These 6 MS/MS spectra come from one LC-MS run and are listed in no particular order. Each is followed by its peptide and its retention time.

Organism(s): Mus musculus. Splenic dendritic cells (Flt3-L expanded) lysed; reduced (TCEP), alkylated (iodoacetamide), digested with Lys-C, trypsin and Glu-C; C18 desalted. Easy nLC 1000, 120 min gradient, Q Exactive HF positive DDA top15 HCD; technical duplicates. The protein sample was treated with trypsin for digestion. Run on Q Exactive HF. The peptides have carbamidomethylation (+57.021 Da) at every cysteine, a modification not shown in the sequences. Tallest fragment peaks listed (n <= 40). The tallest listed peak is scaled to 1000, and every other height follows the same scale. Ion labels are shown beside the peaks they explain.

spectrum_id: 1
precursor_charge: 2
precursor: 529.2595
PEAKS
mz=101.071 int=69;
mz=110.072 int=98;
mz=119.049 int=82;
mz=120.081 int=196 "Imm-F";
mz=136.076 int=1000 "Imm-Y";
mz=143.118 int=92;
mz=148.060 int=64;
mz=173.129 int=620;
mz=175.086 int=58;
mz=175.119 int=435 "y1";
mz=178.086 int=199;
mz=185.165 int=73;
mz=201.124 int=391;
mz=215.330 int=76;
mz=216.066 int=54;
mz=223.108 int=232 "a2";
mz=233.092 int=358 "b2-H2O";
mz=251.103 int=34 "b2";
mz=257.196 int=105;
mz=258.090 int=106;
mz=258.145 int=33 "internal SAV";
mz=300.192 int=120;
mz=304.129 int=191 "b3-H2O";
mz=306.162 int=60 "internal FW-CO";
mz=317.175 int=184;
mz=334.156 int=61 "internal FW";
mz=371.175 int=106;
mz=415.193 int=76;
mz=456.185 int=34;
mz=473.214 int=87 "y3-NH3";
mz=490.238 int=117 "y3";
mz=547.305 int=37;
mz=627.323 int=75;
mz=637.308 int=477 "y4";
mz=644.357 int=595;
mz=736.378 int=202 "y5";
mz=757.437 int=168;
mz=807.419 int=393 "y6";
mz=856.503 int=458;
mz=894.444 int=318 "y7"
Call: YSAVFWER (99%)
Eluted at 47.3 min

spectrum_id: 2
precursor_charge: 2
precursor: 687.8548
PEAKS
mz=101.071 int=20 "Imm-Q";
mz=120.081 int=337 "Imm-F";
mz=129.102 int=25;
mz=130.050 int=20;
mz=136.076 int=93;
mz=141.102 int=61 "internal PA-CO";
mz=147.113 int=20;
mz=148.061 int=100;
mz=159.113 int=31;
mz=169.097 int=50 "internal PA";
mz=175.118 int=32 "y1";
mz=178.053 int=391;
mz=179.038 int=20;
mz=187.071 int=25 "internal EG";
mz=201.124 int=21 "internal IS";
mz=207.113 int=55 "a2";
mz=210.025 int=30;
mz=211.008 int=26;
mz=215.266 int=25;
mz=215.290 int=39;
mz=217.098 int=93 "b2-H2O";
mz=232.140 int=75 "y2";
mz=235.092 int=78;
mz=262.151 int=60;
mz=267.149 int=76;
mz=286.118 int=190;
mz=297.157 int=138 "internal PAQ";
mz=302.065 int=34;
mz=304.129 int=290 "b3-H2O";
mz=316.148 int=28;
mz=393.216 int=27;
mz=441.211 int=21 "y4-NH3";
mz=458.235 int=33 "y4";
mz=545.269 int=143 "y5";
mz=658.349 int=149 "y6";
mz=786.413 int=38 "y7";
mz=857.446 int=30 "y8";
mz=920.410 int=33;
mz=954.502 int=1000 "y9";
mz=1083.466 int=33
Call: FSSVPAQISPEGR (99%)
Eluted at 33.9 min

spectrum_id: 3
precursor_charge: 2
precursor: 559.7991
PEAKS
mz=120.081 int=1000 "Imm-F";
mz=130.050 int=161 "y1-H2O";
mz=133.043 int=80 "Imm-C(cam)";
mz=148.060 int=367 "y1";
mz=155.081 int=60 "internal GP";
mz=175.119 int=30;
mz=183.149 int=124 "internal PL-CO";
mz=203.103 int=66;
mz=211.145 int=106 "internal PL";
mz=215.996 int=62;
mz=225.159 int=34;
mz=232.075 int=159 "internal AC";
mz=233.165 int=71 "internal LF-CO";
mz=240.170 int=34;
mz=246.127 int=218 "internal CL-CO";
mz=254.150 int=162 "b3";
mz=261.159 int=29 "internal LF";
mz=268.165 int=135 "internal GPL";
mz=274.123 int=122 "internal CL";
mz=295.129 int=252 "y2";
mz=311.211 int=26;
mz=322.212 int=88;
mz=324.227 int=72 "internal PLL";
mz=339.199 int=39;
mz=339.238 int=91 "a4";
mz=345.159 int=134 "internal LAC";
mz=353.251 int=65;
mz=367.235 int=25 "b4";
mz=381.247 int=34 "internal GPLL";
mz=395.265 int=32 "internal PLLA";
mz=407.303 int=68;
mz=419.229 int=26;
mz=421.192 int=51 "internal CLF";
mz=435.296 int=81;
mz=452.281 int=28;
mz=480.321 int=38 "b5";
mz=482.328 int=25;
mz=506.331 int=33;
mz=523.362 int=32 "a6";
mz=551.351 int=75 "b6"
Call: VGPLLACLFE (99%)
Eluted at 79.3 min

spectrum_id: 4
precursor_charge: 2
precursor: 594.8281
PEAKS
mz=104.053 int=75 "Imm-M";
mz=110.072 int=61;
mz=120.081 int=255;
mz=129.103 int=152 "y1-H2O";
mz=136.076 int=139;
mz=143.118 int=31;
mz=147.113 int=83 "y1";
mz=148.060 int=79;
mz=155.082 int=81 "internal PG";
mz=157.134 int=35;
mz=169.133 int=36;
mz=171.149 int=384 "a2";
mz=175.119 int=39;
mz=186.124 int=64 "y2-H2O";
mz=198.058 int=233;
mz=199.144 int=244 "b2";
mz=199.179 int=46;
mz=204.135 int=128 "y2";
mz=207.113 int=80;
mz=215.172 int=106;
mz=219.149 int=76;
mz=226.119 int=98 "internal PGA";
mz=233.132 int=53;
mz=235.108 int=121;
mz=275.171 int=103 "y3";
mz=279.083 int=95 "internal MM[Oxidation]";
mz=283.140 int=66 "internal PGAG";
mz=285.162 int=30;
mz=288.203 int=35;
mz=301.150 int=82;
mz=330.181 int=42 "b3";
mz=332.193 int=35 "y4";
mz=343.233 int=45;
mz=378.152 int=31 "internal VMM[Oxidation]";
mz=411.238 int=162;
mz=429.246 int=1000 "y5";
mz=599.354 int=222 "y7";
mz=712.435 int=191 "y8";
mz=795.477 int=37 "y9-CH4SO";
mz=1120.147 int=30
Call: VVMM[Oxidation]IGLPGAGK (95%)
Eluted at 46.6 min

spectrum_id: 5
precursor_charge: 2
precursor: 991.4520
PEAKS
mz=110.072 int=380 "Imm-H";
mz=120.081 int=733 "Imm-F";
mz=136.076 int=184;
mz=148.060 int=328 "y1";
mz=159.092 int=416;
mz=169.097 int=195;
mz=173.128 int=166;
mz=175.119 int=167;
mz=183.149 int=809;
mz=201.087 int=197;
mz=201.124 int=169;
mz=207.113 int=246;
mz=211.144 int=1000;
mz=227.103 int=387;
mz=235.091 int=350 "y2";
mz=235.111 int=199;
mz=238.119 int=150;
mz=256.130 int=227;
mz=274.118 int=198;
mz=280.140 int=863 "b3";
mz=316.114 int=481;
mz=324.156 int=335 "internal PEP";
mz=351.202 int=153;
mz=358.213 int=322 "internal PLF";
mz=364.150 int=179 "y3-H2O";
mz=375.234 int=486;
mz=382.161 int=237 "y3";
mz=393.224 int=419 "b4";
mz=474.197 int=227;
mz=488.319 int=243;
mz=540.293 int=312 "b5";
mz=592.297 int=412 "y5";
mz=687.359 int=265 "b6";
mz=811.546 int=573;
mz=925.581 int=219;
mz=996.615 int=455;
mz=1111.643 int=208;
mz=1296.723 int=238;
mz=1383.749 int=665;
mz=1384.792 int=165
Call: AAHIFFTDTCPEPLFSE (99%)
Eluted at 65.2 min

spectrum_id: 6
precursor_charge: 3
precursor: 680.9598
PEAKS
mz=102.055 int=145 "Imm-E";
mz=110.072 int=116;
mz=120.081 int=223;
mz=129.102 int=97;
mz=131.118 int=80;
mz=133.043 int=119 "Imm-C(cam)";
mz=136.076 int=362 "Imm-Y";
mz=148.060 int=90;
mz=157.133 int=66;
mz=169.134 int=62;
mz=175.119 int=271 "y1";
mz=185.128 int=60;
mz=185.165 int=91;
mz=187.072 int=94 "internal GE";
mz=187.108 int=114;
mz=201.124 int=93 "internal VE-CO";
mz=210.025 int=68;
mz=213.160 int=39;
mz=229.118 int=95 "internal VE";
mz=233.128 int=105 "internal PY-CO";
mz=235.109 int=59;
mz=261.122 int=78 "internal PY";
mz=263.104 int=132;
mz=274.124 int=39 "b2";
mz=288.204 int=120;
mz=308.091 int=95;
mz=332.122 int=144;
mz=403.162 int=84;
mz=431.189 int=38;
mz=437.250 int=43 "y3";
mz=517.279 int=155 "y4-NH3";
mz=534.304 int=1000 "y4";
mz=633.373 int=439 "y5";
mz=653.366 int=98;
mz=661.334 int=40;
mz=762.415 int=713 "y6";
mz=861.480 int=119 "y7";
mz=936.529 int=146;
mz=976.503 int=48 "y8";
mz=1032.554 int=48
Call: LCCNDESGEDVEVPYVR (99%)
Eluted at 41.2 min